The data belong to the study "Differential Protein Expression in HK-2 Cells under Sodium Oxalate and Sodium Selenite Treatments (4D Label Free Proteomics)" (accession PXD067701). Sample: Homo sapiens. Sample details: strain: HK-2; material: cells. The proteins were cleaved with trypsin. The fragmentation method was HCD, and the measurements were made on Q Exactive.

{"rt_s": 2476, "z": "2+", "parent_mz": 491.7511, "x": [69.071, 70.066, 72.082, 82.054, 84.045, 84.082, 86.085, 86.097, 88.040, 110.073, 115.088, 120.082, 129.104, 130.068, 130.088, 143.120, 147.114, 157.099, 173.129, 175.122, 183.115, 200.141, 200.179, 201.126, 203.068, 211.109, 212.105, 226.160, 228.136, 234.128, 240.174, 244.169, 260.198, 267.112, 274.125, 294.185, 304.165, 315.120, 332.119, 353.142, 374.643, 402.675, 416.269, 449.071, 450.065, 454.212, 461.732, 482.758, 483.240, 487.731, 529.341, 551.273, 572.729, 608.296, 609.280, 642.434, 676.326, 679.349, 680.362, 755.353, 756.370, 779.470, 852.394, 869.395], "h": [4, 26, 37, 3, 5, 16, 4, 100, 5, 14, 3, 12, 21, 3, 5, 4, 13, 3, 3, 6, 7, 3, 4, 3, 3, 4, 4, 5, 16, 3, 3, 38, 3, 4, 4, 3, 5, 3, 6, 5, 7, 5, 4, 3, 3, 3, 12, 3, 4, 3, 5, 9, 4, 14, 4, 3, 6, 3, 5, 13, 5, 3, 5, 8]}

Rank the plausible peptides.
  INFGPC[Carbamidomethyl]FK - firm, 99%

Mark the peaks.
147.11 -> y1 +K | 294.19 -> y2 +F | 454.21 -> y3 +C[Carbamidomethyl] | 551.27 -> y4 +P | 608.30 -> y5 +G | 755.35 -> y6 +F | 869.40 -> y7 +N | 228.14 -> b2 +IN | 129.10 -> y1-H2O | 130.09 -> y1-NH3 | 852.39 -> y7-NH3 | 211.11 -> b2-NH3 | 200.14 -> a2 | 483.24 -> p-NH3²⁺ | 70.07 -> Imm-P | 84.08 -> Imm-K-NH3 | 86.10 -> Imm-L/I | 120.08 -> Imm-F

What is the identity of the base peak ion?
The ion Imm-L/I accounts for m/z 86.097: the immonium ion of leucine or isoleucine.

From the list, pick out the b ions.
b2.

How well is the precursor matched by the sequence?
Theoretical m/z = 491.7444, thus error = +13.6 ppm.